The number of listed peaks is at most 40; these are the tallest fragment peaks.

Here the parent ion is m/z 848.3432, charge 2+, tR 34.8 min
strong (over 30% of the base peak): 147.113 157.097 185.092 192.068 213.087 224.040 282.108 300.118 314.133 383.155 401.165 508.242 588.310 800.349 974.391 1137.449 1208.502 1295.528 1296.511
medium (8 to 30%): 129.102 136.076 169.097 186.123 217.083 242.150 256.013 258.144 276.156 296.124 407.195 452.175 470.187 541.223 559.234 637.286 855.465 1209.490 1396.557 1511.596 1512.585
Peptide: SPDTSAYC[Propionamide]YETMEK
Chance of being right: 99%
Could also be: none
Formula: C71H106N16O28S2
Explained intensity: 75%
Bond coverage: 12 of 13
Taxon: Mus musculus
Neutral mass: 1694.672 Da
Order not shown by the fragments: S1-P2
Ions assigned:
y(1)-H2O 129.102
imm Y 136.076
y(1) 147.113
a(2) 157.097
b(2) 185.092
int. PD 213.087
int. DT 217.083
y(2)-H2O 258.144
y(2) 276.156
b(3)-H2O 282.108
int. PDT-H2O 296.124
b(3) 300.118
int. PDT 314.133
b(4)-H2O 383.155
b(4) 401.165
y(3) 407.195
b(5)-H2O 470.187
y(4) 508.242
b(6)-H2O 541.223
b(6) 559.234
y(5) 637.286
y(6) 800.349
y(7) 974.391
y(8) 1137.449
y(9) 1208.502
y(10) 1295.528
y(11) 1396.557
y(12) 1511.596

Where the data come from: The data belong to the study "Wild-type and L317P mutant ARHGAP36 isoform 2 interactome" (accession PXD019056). Sample origin: Mus musculus. Sample conditions: strain: NIH-3T3; material: fibroblast cells; treatment: retroviral transduction of ARHGAP36-LAP; time: 24 hours after transduction; medium: DMEM with 10% calf serum; extract: LAP tandem affinity purification (anti-GFP and S-protein beads), on-bead digest. The enzyme used for digestion was trypsin.